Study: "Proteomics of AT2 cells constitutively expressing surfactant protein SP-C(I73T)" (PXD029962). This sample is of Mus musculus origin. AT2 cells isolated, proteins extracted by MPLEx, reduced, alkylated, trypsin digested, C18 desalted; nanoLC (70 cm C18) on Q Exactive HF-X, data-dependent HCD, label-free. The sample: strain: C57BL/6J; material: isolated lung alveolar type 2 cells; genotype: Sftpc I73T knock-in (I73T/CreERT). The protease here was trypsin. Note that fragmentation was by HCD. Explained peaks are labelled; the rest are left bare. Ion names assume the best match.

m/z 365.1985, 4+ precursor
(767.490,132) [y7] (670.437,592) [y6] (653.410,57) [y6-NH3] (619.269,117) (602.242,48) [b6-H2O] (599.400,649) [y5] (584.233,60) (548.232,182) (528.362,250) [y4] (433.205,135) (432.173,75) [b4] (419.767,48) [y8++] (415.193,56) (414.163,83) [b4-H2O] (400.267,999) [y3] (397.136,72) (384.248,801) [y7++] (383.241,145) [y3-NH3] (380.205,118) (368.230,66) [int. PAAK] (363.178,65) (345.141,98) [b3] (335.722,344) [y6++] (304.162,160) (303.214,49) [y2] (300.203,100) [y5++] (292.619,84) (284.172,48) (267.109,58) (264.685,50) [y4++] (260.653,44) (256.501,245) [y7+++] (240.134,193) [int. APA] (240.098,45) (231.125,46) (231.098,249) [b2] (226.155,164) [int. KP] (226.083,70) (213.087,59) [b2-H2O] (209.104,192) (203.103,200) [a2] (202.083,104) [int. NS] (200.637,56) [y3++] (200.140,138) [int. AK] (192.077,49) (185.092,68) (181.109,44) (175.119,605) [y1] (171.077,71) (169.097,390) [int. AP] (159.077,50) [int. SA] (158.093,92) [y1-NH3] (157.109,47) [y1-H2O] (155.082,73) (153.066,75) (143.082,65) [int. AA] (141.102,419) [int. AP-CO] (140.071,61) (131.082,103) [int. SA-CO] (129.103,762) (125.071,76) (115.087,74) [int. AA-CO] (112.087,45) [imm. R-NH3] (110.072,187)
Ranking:
1) TENSTSAPAAKPKR	secure
Modifications: none
Formula: C60H104N20O22
Theoretical neutral mass: 1456.7634 Da
Precursor neutral mass: 1456.765 Da
Residues whose order the peaks leave open: T1-E2, T5-S6
Likely co-fragmented peptide: KHGGPADEER (3+, m/z 365.84): 304.162 y2, 380.205 b4, 433.205 y3, 548.232 y4, 619.269 y5